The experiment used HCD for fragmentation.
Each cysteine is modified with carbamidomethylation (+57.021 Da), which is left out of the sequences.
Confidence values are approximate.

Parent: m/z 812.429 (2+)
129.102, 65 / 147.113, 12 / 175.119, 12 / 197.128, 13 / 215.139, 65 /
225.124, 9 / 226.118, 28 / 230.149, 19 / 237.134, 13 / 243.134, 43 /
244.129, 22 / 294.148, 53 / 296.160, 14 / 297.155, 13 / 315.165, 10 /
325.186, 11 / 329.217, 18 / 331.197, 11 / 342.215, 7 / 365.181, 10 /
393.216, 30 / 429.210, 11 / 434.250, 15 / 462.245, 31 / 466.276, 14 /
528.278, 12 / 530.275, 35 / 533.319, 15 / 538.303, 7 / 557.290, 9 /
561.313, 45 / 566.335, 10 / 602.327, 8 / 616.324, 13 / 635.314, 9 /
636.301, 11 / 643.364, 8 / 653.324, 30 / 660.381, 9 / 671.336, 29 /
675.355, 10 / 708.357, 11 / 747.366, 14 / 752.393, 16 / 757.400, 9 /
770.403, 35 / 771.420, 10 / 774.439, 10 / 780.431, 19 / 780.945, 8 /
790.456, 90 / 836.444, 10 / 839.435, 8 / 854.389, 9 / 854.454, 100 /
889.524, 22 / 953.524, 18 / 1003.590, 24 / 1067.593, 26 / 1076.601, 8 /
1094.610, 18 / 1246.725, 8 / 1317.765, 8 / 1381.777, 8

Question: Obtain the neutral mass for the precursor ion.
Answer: Computed: 1622.843 Da. Method: (m/z − 1.00728) × 2.

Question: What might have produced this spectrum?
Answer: ELADKNVPNLHVM[Oxidation]K [0.99]

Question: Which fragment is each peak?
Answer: y1-H2O 129.102; y1 147.113; internal VP 197.128; a2 215.139; b2-H2O 225.124; y2-CH4SO 230.149; internal HV 237.134; b2 243.134; internal DK 244.129; y2 294.148; b3-H2O 296.160; internal ADK 315.165; internal PNL 325.186; y3-CH4SO 329.217; internal KNV 342.215; y3 393.216; internal ADKN 429.210; internal PNLH 462.245; y4-CH4SO 466.276; y4 530.275; b5 557.290; internal PNLHV 561.313; b11^2 616.324; y5 643.364; b6-H2O 653.324; b6 671.336; b7-H2O 752.393; y6 757.400; b7 770.403; prec-CH4SO^2 780.431; y7-CH4SO 790.456; y7 854.454; y8-CH4SO 889.524; y8 953.524

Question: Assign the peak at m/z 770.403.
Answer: That peak, m/z 770.403, is b7: the first 7 residues (ELADKNV), charge 1+.

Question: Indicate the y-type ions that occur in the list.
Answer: y1, y2, y3, y4, y5, y6, y7 and y8.

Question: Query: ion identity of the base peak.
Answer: m/z 854.454 is labelled y7, which refers to the last 7 residues (PNLHVMK), charge 1+.